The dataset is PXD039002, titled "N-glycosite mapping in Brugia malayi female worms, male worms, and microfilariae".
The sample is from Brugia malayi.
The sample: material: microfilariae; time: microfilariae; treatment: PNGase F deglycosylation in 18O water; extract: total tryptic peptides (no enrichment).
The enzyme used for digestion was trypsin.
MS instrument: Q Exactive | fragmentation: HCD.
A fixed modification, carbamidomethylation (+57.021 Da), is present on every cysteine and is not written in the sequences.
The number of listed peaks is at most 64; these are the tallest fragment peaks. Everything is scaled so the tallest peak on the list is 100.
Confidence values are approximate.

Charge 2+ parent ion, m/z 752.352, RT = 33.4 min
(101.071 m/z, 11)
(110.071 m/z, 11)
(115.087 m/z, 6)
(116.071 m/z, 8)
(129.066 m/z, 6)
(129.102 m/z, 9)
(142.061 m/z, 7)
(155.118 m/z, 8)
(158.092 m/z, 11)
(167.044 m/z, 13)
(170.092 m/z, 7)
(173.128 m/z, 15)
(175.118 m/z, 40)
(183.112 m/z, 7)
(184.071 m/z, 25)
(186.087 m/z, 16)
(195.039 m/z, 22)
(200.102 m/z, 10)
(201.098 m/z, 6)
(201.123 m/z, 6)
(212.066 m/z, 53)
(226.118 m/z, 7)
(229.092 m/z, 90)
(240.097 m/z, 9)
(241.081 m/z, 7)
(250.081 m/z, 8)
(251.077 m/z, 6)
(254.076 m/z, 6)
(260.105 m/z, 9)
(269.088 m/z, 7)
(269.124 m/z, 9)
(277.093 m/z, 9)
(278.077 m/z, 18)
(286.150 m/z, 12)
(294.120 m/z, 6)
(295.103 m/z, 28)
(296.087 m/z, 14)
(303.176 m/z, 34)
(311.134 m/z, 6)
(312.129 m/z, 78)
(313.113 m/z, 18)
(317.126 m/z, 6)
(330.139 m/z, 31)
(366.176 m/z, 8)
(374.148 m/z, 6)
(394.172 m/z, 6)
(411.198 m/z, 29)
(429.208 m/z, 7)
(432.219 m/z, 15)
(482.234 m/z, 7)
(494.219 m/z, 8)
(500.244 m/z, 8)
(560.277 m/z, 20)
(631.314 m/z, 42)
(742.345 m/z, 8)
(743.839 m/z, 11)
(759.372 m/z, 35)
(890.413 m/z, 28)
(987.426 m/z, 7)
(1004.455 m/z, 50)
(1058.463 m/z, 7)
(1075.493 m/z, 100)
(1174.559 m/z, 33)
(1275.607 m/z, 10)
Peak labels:
mz,ion
175.118,y_1 +R
303.176,y_2 +Q
432.219,y_3 +E
560.277,y_4 +Q
631.314,y_5 +A
759.372,y_6 +Q
890.413,y_7 +M
1004.455,y_8 +N
1075.493,y_9 +A
1174.559,y_10 +V
1275.607,y_11 +T
229.092,b_2 +NN
330.139,b_3 +T
429.208,b_4 +V
500.244,b_5 +A
158.092,y_1-17
286.150,y_2-17
742.345,y_6-17
987.426,y_8-17
494.219,y_8-17^2
1058.463,y_9-17
212.066,b_2-17
312.129,b_3-18
313.113,b_3-17
411.198,b_4-18
482.234,b_5-18
201.098,a_2
743.839,p-17^2
173.128,TV-28 internal
183.112,TV-18 internal
186.087,AN internal
200.102,QA internal
201.123,TV internal
260.105,MQ internal
317.126,ANM internal
374.148,NMQ internal
101.071,immonium Q
Candidate: NNTVANMQAQEQR (confident)
Monoisotopic mass: 1502.6896 Da
Share of listed intensity explained: 76%
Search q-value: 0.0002
Source protein: Uncharacterized protein (Bma-clik-1, A0A7I4NMH9)
Position in protein: 308-320
Protein's organism: Brugia malayi
Neutral mass: 1502.689 Da
Residues whose order the peaks leave open: none